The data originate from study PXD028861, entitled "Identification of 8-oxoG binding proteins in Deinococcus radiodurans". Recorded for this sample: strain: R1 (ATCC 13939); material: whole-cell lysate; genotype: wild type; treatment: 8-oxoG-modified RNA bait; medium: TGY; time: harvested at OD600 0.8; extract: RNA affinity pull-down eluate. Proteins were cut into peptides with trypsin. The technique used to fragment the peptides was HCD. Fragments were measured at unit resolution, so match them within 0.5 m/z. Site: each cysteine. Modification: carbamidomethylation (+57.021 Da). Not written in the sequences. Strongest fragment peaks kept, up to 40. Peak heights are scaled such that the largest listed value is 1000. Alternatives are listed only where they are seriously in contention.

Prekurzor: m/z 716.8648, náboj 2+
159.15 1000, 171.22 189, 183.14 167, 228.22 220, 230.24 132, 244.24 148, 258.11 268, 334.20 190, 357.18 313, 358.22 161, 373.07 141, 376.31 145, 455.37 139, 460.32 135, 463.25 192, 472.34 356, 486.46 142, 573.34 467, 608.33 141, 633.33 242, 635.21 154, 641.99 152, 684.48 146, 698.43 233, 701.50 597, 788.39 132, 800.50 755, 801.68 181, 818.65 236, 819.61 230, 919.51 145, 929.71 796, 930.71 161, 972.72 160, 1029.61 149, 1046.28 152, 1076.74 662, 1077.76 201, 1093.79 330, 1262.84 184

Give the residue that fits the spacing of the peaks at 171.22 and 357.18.
Subtraction gives 185.96, which matches the residue mass of tryptophan (W) (186.08).

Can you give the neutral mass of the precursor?
1431.715 Da [(m/z − 1.00728) × 2].

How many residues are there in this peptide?
12 residues long.

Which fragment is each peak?
472.34 y4+
573.34 y5+
701.50 y6+
800.50 y7+
929.71 y8+
1076.74 y9+
1262.84 y10+
171.22 b2+
357.18 b3+
633.33 b5+
455.37 y4-NH3+
684.48 y6-NH3+
486.46 b4-H2O+
159.15 W immonium
801.68 y7+ M+1
930.71 y8+ M+1
1077.76 y9+ M+1

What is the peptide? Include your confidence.
VAWFEVQTPAER (prob. 0.99)

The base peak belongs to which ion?
For m/z 159.15, the assignment is W immonium: the immonium ion of tryptophan.

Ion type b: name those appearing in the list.
b2, b3 and b5.

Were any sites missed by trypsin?
None.